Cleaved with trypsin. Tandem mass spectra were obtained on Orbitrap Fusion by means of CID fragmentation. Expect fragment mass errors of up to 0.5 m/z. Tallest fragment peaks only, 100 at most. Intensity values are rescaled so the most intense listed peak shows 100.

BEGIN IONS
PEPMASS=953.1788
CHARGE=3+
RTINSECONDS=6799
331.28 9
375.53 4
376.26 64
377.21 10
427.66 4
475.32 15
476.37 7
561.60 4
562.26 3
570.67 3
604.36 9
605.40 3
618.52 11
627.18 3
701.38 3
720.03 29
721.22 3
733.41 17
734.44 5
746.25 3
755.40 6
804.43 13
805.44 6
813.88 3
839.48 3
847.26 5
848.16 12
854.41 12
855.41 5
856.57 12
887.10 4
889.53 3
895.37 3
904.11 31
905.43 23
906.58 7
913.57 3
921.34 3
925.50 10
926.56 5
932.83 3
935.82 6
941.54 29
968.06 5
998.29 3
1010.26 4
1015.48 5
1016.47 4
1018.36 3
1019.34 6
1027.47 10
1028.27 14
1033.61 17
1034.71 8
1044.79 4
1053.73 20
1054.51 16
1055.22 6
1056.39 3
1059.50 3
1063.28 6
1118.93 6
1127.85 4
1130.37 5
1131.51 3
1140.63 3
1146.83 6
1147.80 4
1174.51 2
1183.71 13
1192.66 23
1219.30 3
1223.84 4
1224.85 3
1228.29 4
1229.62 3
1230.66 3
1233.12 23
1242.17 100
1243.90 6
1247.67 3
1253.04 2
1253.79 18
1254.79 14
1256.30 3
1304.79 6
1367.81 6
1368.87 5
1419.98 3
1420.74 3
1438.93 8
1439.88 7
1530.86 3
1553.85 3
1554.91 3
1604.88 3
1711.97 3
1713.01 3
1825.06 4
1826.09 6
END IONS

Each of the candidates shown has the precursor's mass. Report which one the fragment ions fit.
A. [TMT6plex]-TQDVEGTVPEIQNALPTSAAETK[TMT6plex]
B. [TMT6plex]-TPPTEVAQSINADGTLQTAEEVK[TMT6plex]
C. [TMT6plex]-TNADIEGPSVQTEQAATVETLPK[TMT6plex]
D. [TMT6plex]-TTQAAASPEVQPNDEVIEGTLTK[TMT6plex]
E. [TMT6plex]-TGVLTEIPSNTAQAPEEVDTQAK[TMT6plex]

Answer B: [TMT6plex]-TPPTEVAQSINADGTLQTAEEVK[TMT6plex]. Count of matched b and y ions: 8 for A, 25 for B, 4 for C, 2 for D and 6 for E.

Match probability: 0.99
Labelled peaks: 376.26 (y(1) +K[TMT6plex]), 475.32 (y(2) +V), 604.36 (y(3) +E), 733.41 (y(4) +E), 804.43 (y(5) +A), 905.43 (y(6) +T), 1033.61 (y(7) +Q), 1247.67 (y(9) +TL), 1304.79 (y(10) +G), 1604.88 (y(13) +NAD), 331.28 (b(1) +[TMT6plex]-T), 755.40 (b(5)), 854.41 (b(6) +V), 925.50 (b(7) +A), 1140.63 (b(9) +QS), 1253.79 (b(10) +I), 1367.81 (b(11) +N), 720.03 (b(12)(2+) +A), 1553.85 (b(13) +D), 1711.97 (b(15) +GT), 856.57 (b(15)(2+)), 1825.06 (b(16) +L), 1027.47 (b(18)(2+) +QT), 904.11 (b(16)-18(2+)), 1233.12 (b(22)-18(2+) or b(22)-17(2+)), 377.21 (y(1) 13C), 605.40 (y(3) 13C), 734.44 (y(4) 13C), 805.44 (y(5) 13C), 855.41 (b(6) 13C), 906.58 (y(6) 13C), 926.56 (b(7) 13C), 1034.71 (y(7) 13C), 1254.79 (b(10) 13C), 1368.87 (b(11) 13C), 1554.91 (b(13) 13C), 1713.01 (b(15) 13C)